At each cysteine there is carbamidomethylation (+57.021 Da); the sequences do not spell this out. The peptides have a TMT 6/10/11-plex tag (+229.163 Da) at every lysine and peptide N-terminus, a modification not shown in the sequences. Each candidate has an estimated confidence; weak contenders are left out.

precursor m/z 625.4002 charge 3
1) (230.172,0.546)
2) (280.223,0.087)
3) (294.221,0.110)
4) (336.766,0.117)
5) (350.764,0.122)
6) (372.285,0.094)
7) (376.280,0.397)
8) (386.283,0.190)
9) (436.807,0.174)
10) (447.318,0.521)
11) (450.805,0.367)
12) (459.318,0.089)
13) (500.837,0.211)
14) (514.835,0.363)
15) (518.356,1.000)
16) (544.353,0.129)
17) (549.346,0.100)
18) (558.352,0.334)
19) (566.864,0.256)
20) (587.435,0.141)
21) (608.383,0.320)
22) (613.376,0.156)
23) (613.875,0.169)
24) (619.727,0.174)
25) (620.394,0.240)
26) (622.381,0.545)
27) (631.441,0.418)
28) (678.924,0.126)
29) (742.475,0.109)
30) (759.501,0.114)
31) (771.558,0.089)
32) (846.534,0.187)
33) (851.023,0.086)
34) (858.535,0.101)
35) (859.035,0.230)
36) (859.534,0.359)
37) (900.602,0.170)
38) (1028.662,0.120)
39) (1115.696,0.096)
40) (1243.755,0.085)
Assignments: y1 376.280, y2 447.318, y3 518.356, y4 631.441, y5 759.501, y6 846.534, b1 587.435, b1 2+ 294.221, b2 2+ 350.764, b3 771.558, b3 2+ 386.283, b4 900.602, b4 2+ 450.805, b5 1028.662, b5 2+ 514.835, b6 1115.696, b6 2+ 558.352, b7 1243.755, b7 2+ 622.381, b8 2+ 678.924, y5-NH3 742.475, b6-H2O 2+ 549.346, b7-H2O 2+ 613.376, precursor-NH3 3+ 619.727, whole tag 230.172, b7-H2O 2+ iso1 613.875
Proposed peptide: KLAEQSQIAAK
Confidence: almost certain, 99%
Formula: C75[13C]12H151N18[15N]3O23; Calculated monoisotopic mass: 1873.1605 Da; Mass error: +9.7 ppm; Intensity explained: 73%; Bond coverage: 10 of 10; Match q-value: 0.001; Protein's organism: Desulfitobacterium hafniense; Observed mass: 1873.179 Da

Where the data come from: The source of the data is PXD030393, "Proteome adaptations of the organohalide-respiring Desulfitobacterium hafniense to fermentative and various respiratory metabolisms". Organism: Desulfitobacterium hafniense DCB-2. Experimental condition: strain: DCB-2; material: cells; extract: OFF-Gel peptide fraction; fraction: 11. Protease used: trypsin. Spectra were acquired by HCD fragmentation; the instrument was Orbitrap Fusion Lumos.